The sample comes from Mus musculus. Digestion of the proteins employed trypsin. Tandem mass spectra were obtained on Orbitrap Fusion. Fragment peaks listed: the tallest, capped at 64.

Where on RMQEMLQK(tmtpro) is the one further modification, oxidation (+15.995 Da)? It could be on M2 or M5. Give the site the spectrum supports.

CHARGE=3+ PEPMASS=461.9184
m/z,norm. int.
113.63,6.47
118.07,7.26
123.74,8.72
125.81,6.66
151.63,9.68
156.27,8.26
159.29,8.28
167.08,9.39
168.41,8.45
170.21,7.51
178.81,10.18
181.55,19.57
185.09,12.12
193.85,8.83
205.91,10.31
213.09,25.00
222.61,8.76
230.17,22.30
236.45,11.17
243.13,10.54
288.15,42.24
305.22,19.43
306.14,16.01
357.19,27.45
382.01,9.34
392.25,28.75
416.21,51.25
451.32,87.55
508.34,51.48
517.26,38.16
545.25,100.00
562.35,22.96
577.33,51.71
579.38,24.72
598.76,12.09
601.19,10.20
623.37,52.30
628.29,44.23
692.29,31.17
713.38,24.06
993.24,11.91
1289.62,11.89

Putting the modification on M5 matches b2 at 288.15, b3 at 416.21 and b4 at 545.25; putting it on M2 does not. It is on M5, making the peptide RMQEM(ox)LQK(tmtpro).

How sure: near certain
Explained peaks:
- b4, 545.25
- y1, 451.32
- b3, 416.21
- b5-CH4SO, 628.29
- b2, 288.15
- a4, 517.26
- b5, 692.29
- y2, 579.38
- y2-NH3, 562.35
- tag ion, 305.22